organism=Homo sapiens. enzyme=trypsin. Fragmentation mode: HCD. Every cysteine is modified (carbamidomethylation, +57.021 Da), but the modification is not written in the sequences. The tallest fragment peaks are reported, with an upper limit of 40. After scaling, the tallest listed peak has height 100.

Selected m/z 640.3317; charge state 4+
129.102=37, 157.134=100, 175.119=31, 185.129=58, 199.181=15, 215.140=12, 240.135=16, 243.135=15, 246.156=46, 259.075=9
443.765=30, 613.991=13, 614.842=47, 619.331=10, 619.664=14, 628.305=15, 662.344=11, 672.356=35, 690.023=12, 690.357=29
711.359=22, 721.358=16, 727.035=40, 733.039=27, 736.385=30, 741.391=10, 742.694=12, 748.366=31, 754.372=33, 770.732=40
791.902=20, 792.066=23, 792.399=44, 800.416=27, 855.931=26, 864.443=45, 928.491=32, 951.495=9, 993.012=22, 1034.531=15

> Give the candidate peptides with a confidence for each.
ALIEM[Oxidation]EKQQQDQVDRNIKEAR (firm)

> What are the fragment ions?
{"157.134": "a_2", "185.129": "b_2", "614.842": "y_10++", "246.156": "y_2", "864.443": "y_14++", "792.399": "y_19+++ isotope", "672.356": "y_11++", "754.372": "y_18+++", "928.491": "y_15++", "175.119": "y_1", "736.385": "y_12++", "443.765": "y_7++", "800.416": "y_13++", "855.931": "y_14-NH3++", "792.066": "y_19+++", "993.012": "y_16++", "711.359": "y_17+++", "791.902": "y_13-NH3++", "243.135": "int(IE)", "619.664": "y_15+++ isotope", "215.140": "int(IE-CO)", "662.344": "y_16+++", "619.331": "y_15+++"}

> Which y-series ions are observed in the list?
y1, y2, y7, y10, y11, y12, y13, y14, y15, y16, y17, y18 and y19.

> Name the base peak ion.
The ion observed at m/z 157.134 is a_2. It represents the first 2 residues (AL), charge 1+, minus CO.

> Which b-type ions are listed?
b2.

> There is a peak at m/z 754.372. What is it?
It is y_18+++ at m/z 754.372: the last 18 residues (EMEKQQQDQVDRNIKEAR), charge 3+.